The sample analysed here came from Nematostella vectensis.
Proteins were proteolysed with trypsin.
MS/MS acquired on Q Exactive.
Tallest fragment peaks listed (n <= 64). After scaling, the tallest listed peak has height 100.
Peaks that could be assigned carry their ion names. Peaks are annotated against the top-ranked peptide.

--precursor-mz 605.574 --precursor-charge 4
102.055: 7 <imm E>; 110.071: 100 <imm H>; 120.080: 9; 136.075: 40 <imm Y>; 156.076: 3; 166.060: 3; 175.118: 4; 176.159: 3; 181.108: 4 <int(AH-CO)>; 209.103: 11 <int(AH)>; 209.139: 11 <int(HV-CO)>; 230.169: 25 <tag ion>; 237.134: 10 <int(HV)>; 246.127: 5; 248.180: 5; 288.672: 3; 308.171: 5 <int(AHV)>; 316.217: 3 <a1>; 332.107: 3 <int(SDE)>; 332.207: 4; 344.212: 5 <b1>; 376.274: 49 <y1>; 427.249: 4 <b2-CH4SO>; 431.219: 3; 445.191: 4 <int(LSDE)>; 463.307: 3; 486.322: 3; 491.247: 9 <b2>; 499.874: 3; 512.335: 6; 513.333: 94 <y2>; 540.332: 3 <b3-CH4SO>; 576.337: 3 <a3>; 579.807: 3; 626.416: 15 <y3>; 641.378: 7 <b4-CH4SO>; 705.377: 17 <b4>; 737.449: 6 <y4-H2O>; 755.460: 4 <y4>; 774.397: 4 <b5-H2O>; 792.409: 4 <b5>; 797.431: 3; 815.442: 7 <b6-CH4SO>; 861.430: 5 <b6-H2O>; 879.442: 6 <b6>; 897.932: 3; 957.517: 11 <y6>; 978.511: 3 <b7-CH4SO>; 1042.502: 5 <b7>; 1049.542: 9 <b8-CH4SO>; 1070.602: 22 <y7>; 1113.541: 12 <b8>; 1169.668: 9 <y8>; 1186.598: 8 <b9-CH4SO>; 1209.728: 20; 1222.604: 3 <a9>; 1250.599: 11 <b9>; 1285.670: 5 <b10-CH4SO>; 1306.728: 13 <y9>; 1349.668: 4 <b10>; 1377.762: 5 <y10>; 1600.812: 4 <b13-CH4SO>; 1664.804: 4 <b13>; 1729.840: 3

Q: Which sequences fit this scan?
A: (tmt)-NM(ox)ITSSYAHVLSDEIHK(tmt) (99%)

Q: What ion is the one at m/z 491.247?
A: At m/z 491.247 the ion is b2, which denotes the first 2 residues (NM), charge 1+.

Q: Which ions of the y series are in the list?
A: y1, y2, y3, y4, y6, y7, y8, y9 and y10.